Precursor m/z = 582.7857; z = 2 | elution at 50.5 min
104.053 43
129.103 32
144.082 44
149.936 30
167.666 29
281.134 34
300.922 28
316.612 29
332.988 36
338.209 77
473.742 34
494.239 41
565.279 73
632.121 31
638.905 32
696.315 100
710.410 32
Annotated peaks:
y4: 494.239
y5: 565.279
y6: 696.315
b3: 338.209
immonium M: 104.053
Match: (-17.03)-QLLMMAGFDR 0.90
Modified residues: cyclisation to pyroglutamate on the N-terminus; Precursor mass error: +8.7 ppm; Protein: Aspartate--tRNA(Asp/Asn) ligase (aspS, A0A4P6HGZ5); Location: 215-224; Order taken from the database: Q1-L3, G7-R10

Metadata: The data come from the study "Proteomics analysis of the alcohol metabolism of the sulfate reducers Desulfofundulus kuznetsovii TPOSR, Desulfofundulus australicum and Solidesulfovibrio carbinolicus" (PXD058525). Recorded for this sample: material: cells; genotype: wild type; treatment: electron donor: methanol; dose: 20 mM; medium: sulfate basal medium with cobalt and vitamin B12; time: mid-exponential phase. The digest was prepared with trypsin. Which instrument and fragmentation? Orbitrap Exploris 480 and HCD.